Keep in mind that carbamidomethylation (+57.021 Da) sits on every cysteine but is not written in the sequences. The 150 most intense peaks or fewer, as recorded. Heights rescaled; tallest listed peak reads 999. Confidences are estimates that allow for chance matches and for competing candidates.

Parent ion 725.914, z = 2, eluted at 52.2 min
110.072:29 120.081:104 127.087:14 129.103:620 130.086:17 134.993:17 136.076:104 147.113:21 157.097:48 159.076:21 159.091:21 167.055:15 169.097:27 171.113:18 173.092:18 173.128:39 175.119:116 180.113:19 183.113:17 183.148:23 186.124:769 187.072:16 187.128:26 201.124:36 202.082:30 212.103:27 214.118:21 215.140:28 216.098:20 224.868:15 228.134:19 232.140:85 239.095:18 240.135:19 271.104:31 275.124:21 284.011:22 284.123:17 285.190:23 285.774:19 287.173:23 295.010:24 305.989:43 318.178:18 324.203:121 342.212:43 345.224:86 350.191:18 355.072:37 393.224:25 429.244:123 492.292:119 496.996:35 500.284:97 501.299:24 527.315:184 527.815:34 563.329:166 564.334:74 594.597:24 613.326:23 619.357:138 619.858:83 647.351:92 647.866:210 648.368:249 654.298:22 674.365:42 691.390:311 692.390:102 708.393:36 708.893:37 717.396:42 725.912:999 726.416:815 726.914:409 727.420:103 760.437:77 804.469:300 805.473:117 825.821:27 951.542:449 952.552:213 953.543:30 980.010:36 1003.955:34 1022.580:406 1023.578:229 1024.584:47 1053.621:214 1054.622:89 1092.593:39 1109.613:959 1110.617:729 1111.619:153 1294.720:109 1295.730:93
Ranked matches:
1) GVGKSAFLQAFLGR	0.99
Modifications: none
Molecular formula: C67H107N19O17
Calculated mass: 1449.8092 Da
Matched intensity: 85%
Taxon: Homo sapiens
Residues the ladder does not order: G1-V2
What each peak is: 120.081 imm. F | 129.103 a2 | 157.097 b2 | 159.076 SA internal | 171.113 LG internal | 175.119 y1 | 186.124 a3 | 187.128 a3 iso1 | 214.118 b3 | 232.140 y2 | 285.190 VGK internal | 287.173 KSA internal | 324.203 b4-18 | 342.212 b4 | 345.224 y3 | 429.244 b5 | 492.292 y4 | 500.284 b6 | 563.329 y5 | 564.334 y5 iso1 | 619.357 y11^2 | 619.858 y11^2 iso1 | 647.351 b7 | 647.866 y12^2 | 648.368 y12^2 iso1 | 674.365 y6-17 | 691.390 y6 | 692.390 y6 iso1 | 717.396 prec-17^2 | 725.912 prec^2 | 726.416 prec^2 iso1 | 726.914 prec^2 iso2 | 727.420 prec^2 iso3 | 760.437 b8 | 804.469 y7 | 805.473 y7 iso1 | 951.542 y8 | 952.552 y8 iso1 | 1022.580 y9 | 1023.578 y9 iso1 | 1024.584 y9 iso2 | 1092.593 y10-17 | 1109.613 y10 | 1110.617 y10 iso1 | 1111.619 y10 iso2 | 1294.720 y12 | 1295.730 y12 iso1

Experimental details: Species sampled: Homo sapiens. The protease used was trypsin. The data were collected using HCD fragmentation.